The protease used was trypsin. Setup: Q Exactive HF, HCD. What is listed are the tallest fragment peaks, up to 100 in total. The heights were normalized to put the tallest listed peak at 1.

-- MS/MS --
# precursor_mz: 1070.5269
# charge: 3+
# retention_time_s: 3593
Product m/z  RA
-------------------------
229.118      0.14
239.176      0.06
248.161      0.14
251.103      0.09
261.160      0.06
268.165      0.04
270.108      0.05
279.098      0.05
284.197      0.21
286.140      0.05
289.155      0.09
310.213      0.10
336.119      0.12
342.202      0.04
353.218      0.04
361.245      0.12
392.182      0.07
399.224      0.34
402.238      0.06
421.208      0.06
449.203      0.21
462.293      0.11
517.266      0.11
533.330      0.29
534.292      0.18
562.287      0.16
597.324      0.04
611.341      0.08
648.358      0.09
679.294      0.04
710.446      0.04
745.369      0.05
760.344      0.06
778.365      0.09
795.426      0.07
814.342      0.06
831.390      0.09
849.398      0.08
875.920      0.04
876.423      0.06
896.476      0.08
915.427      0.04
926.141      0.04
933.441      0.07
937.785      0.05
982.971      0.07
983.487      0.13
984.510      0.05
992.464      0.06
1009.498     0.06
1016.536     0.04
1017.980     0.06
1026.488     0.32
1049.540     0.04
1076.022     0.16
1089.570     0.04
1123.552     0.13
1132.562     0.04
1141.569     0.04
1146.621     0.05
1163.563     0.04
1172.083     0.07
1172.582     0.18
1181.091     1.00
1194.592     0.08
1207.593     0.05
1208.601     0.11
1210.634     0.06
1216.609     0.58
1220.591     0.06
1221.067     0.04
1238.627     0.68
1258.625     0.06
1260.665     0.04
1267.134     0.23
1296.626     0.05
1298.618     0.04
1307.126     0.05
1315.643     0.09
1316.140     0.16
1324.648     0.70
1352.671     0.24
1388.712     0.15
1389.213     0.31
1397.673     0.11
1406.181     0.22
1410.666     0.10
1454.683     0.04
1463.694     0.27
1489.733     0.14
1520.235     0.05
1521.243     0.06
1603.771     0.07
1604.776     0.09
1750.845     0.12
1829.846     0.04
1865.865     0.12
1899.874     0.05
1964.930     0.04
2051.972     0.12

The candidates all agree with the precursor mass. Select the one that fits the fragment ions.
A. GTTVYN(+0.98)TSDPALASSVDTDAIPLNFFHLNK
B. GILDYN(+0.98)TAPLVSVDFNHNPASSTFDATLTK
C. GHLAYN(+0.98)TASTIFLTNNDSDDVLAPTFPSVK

Result: B, GILDYN(+0.98)TAPLVSVDFNHNPASSTFDATLTK. b and y ions with a match: 1 for A, 35 for B and 1 for C.

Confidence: 0.99
Labelled peaks:
229.118,int LD
248.161,y2
251.103,int DY-CO
279.098,int DY
284.197,b3
310.213,int PLV
342.202,int ILD
361.245,y3
392.182,int LDY
399.224,b4
449.203,int SVDF
462.293,y4
533.330,y5
534.292,a5
562.287,b5
611.341,int PLVSVD
648.358,y6
745.369,y14++
778.365,b7
795.426,y7
831.390,b8-H2O
849.398,b8
875.920,y16++
876.423,y16++ isotope
896.476,y8
933.441,y17++
982.971,y18++
1017.980,y19-NH3++
1026.488,y19++
1076.022,y20++
1132.562,y21++
1141.569,y11
1172.083,y22-H2O++
1172.582,y22-NH3++
1181.091,y22++
1207.593,y23-H2O++
1216.609,y23++
1238.627,y12
1258.625,y24-NH3++
1267.134,y24++
1315.643,y25-H2O++
1316.140,y25-NH3++
1324.648,y25++
1352.671,y13
1397.673,y26-NH3++
1406.181,y26++
1454.683,y27-H2O++
1463.694,y27++
1489.733,y14
1520.235,y28++
1603.771,y15
1604.776,y15 isotope
1750.845,y16
1865.865,y17
1964.930,y18
2051.972,y19